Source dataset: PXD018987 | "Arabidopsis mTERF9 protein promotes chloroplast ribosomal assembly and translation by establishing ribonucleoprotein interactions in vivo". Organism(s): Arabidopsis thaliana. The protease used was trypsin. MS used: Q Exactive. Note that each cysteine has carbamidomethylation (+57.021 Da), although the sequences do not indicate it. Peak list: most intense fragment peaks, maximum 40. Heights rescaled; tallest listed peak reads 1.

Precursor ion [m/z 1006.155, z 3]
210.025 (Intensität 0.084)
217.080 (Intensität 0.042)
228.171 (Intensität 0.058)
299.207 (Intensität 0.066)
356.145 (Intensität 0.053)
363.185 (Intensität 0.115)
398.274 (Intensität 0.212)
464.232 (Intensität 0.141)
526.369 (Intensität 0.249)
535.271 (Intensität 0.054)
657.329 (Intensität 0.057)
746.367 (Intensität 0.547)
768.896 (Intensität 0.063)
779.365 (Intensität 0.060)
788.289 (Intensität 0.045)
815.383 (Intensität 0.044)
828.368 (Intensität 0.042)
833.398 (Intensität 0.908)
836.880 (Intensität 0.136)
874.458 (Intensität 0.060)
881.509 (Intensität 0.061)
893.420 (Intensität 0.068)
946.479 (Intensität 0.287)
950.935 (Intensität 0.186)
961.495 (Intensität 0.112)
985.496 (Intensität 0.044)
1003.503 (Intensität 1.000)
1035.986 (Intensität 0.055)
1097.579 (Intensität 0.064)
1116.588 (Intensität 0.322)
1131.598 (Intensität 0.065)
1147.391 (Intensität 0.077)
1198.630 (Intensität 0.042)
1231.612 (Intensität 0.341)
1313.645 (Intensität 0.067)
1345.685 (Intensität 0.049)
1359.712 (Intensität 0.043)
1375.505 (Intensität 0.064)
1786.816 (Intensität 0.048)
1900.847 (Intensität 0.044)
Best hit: KGIVKPEESETDEDDLDLGISPNATSEK
Est. probability: 99%
Modified residues: none | Chemical formula: C126H206N32O53 | Monoisotopic mass: 3015.4408 Da | Bonds covered: 18 of 27 | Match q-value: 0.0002
What each peak is:
210.025 (Intensität 0.084) (n/a)
217.080 (Intensität 0.042) (int(ES))
228.171 (Intensität 0.058) (int(VK))
299.207 (Intensität 0.066) (b3)
356.145 (Intensität 0.053) (int(PEE))
363.185 (Intensität 0.115) (y3)
398.274 (Intensität 0.212) (b4)
464.232 (Intensität 0.141) (y4)
526.369 (Intensität 0.249) (b5)
535.271 (Intensität 0.054) (y5)
657.329 (Intensität 0.057) (b12²⁺)
746.367 (Intensität 0.547) (y7)
768.896 (Intensität 0.063) (n/a)
779.365 (Intensität 0.060) (b14²⁺)
788.289 (Intensität 0.045) (n/a)
815.383 (Intensität 0.044) (y8-H2O)
828.368 (Intensität 0.042) (b15-NH3²⁺)
833.398 (Intensität 0.908) (y8)
836.880 (Intensität 0.136) (b15²⁺)
874.458 (Intensität 0.060) (n/a)
881.509 (Intensität 0.061) (b8)
893.420 (Intensität 0.068) (b16²⁺)
946.479 (Intensität 0.287) (y9)
950.935 (Intensität 0.186) (b17²⁺)
961.495 (Intensität 0.112) (n/a)
985.496 (Intensität 0.044) (y10-H2O)
1003.503 (Intensität 1.000) (y10)
1035.986 (Intensität 0.055) (b19²⁺)
1097.579 (Intensität 0.064) (b10)
1116.588 (Intensität 0.322) (y11)
1131.598 (Intensität 0.065) (n/a)
1147.391 (Intensität 0.077) (n/a)
1198.630 (Intensität 0.042) (b11)
1231.612 (Intensität 0.341) (y12)
1313.645 (Intensität 0.067) (b12)
1345.685 (Intensität 0.049) (n/a)
1359.712 (Intensität 0.043) (n/a)
1375.505 (Intensität 0.064) (n/a)
1786.816 (Intensität 0.048) (n/a)
1900.847 (Intensität 0.044) (b17)